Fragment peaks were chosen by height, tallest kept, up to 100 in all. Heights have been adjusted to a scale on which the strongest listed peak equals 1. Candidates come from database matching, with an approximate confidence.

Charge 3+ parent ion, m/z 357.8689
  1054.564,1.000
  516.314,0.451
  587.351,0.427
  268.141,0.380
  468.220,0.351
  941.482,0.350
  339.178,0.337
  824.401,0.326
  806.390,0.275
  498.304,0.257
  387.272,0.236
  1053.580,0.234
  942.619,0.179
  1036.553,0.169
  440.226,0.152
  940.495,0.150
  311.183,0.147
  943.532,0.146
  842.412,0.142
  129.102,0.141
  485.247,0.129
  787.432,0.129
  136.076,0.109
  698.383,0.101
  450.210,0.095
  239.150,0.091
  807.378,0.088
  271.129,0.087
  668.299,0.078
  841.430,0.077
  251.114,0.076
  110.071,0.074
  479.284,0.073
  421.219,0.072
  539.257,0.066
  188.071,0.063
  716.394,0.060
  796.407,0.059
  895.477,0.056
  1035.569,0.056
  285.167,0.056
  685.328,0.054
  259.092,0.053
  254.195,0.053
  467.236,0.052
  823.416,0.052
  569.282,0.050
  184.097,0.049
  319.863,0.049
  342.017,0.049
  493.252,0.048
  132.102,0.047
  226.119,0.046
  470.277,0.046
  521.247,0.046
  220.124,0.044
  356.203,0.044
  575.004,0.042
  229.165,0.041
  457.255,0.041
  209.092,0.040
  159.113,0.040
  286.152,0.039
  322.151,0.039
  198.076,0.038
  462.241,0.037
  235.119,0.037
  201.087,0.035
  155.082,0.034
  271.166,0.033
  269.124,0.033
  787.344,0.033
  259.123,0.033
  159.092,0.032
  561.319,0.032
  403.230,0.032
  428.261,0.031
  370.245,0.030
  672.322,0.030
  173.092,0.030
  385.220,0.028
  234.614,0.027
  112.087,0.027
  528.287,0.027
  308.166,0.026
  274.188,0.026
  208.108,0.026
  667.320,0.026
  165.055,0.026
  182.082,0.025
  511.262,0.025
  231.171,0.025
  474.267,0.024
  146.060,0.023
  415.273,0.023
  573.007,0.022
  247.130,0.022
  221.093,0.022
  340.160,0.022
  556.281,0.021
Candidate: QRAEAERVL
ID confidence: 99%
Modified residues: none
Elemental formula: C44H78N16O15
Monoisotopic mass: 1070.5833 Da
Mass error: +1.5 ppm
Bonds covered: 8 of 8
Taxon: Homo sapiens
Observed mass: 1070.585 Da
Residues whose order the peaks leave open: none
Ions assigned:
112.087 Imm-R-NH3
132.102 y1
173.092 internal-AE-CO
201.087 internal-AE
231.171 y2
234.614 b4-NH3++
268.141 b2-NH3
285.167 b2
286.152 internal-ER
339.178 b3-NH3
356.203 b3
370.245 y3-NH3
385.220 internal-ERV
387.272 y3
421.219 b7++
457.255 a4
462.241 b8-NH3++
467.236 b4-H2O
468.220 b4-NH3
485.247 b4
498.304 y4-H2O
516.314 y4
528.287 a5
539.257 b5-NH3
556.281 b5
587.351 y5
667.320 b6-H2O
668.299 b6-NH3
685.328 b6
698.383 y6-H2O
716.394 y6
787.432 y7
823.416 b7-H2O
824.401 b7-NH3
841.430 b7
940.495 b8
943.532 y8

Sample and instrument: The sample is from Homo sapiens. Experimental condition: material: primary tumor tissue (colon); clinical group: colorectal adenocarcinoma; extract: HLA class I peptides (W6/32 immunoprecipitation). Digestion: none; peptides measured without protease treatment. The experiment used Orbitrap Ascend as its mass spectrometer.